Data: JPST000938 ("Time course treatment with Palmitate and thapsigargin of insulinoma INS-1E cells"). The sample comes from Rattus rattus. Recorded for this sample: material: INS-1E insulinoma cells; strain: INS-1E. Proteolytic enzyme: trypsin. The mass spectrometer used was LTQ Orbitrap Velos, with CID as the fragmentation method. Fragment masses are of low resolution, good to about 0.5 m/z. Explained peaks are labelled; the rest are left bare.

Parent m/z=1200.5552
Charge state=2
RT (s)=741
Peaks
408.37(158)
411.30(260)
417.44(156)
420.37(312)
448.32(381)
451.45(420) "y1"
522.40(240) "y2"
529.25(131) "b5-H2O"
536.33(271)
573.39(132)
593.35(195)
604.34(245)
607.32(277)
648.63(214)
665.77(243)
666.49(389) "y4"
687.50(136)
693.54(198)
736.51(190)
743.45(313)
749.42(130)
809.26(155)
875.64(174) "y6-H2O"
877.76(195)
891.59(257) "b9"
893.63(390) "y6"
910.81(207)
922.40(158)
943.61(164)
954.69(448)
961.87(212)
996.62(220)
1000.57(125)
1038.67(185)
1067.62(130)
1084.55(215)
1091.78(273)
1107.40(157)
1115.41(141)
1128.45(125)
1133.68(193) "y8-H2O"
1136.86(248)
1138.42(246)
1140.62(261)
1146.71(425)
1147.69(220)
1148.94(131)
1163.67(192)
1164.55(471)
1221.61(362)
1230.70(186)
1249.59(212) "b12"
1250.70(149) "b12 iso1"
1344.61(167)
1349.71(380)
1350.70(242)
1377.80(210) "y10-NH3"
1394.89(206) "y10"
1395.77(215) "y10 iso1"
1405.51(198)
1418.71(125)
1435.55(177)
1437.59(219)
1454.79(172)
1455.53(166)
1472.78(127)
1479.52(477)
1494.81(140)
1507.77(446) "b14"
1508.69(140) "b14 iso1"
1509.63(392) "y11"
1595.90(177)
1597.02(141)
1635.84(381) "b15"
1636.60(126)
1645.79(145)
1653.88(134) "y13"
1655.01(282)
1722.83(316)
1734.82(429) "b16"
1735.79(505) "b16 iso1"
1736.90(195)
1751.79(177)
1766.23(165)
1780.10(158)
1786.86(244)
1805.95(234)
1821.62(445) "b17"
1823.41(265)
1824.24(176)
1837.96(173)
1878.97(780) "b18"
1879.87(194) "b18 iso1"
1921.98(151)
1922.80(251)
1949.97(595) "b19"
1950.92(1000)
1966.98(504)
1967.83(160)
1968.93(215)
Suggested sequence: (ac)-SESNSAEGSDRSEEQVSGAK(itraq8) (prob. 0.99)
Mods: acetylation on the N-terminus and an iTRAQ 8-plex tag on K20 | Chemical formula: C87[13C]7H154N29[15N]O43 | Monoisotopic mass: 2399.0991 Da | Mass error: -1.4 ppm | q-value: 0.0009 | Protein match: 2-hydroxyacyl-CoA lyase 1 (Hacl1, Q8CHM7) | Protein positions: 2-21 | Measured neutral mass: 2399.096 Da | Stretches of unproven order: S1-E7, G8-S9, R11-S12